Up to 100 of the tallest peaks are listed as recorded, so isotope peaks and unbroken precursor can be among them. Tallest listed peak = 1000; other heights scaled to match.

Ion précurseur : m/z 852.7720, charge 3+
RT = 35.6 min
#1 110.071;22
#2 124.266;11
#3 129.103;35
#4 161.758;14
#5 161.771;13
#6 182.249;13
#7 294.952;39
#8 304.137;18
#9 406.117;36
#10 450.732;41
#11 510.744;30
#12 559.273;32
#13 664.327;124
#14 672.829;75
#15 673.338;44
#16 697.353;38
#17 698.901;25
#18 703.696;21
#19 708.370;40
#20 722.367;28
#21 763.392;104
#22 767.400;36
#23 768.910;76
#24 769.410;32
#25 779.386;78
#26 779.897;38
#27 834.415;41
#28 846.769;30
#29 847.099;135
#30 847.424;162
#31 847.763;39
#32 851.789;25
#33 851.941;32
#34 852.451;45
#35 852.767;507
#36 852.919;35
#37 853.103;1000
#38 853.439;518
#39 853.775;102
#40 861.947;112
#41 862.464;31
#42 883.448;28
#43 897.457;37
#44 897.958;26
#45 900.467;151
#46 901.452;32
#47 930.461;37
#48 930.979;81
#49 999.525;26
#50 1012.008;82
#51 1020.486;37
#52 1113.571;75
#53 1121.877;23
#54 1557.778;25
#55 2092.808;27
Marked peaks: 110.071 is imm H, 129.103 is y(1)-H2O, 450.732 is y(8)++, 510.744 is b(8)++, 559.273 is b(9)++, 664.327 is y(6), 672.829 is b(11)++, 697.353 is b(5), 722.367 is b(12)++, 763.392 is y(7), 768.910 is y(14)++, 769.410 is y(14)++ isotope, 779.386 is b(13)++, 834.415 is b(6), 846.769 is prec-H2O+++, 847.099 is prec-NH3+++, 852.767 is prec+++, 853.103 is prec+++ isotope, 853.439 is prec+++ 2nd isotope, 853.775 is prec+++ 3rd isotope, 861.947 is y(16)++, 897.457 is b(15)++, 897.958 is b(15)++ isotope, 900.467 is y(8), 930.461 is y(17)++, 999.525 is y(9), 1012.008 is y(18)++, 1020.486 is b(8), 1113.571 is y(10), 1557.778 is b(13)
Matches:
- KELYYHGEPLNVNVHVTNNSTK (confident)
Modified residues: none
Intensity explained: 80%
Protein match: Beta-arrestin-2 (ARRB2, P32121)
Organism: Homo sapiens
Order taken from the database: K1-Y4, G7-E8, L10-N11, T17-K22

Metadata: Sample organism: Homo sapiens. Fragmentation method: HCD.